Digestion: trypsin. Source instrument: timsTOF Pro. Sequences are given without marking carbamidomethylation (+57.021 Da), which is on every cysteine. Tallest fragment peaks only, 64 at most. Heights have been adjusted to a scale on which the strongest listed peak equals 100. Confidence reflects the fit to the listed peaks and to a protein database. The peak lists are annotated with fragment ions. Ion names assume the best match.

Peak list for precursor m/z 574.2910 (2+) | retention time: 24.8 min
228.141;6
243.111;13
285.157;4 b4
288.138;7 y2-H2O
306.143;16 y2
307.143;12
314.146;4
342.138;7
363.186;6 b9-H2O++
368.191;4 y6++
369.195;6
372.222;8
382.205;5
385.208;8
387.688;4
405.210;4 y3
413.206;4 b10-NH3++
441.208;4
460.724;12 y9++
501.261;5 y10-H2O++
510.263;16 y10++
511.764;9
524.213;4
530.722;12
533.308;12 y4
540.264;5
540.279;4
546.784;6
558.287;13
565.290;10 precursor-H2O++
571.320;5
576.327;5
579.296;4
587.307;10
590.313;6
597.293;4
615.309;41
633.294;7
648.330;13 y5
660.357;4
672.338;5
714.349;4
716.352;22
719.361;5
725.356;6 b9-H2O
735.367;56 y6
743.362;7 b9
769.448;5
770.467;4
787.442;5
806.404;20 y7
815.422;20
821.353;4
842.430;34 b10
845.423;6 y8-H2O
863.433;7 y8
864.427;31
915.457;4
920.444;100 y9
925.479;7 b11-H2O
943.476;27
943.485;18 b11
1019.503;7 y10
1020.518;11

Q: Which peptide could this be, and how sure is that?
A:
1. GAVGGASDKVTW	very strong

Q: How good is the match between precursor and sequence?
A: Computed m/z 574.2907, giving +0.4 ppm error.

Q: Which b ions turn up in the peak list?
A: b4, b9, b10 and b11.

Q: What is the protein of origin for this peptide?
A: Vitamin B12 receptor (CCNA_01826, A0A0H3C7I0), residues 193 to 204.

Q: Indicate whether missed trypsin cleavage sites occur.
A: 1 missed: after K9.